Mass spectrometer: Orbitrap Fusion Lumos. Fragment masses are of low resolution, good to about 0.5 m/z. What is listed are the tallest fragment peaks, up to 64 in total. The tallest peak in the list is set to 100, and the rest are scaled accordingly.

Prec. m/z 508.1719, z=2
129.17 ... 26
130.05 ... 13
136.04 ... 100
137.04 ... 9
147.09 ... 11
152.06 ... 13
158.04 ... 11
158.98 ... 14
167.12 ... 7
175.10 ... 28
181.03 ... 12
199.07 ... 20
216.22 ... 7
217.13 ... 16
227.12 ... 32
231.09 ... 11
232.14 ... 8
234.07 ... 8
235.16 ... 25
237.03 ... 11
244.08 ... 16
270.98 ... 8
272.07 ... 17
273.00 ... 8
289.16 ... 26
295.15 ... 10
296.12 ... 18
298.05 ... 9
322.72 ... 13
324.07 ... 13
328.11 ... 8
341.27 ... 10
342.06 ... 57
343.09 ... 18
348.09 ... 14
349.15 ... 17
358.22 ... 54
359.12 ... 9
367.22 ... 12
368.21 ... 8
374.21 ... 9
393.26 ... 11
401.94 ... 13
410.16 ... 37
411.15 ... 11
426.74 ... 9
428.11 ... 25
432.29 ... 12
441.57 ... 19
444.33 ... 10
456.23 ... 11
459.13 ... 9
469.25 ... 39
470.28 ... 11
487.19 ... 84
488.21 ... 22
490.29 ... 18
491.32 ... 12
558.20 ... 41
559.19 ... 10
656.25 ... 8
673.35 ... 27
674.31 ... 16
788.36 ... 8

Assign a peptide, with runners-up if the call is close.
EDDAES(+79.97)GGR (very strong, 99%)

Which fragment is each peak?
y(1) (175.10), a(2) (217.13), b(2)-H2O (227.12), y(3)-H2O (270.98), y(3) (289.16), b(3)-H2O (342.06), y(4)-H3PO4 (358.22), y(4)-H3PO4 iso1 (359.12), y(4) (456.23), prec-H3PO4++ (459.13), y(5)-H3PO4 (487.19), y(5)-H3PO4 iso1 (488.21), y(6)-H3PO4 (558.20), y(6)-H3PO4 iso1 (559.19), y(6) (656.25), y(7)-H3PO4 (673.35), y(8)-H3PO4 (788.36)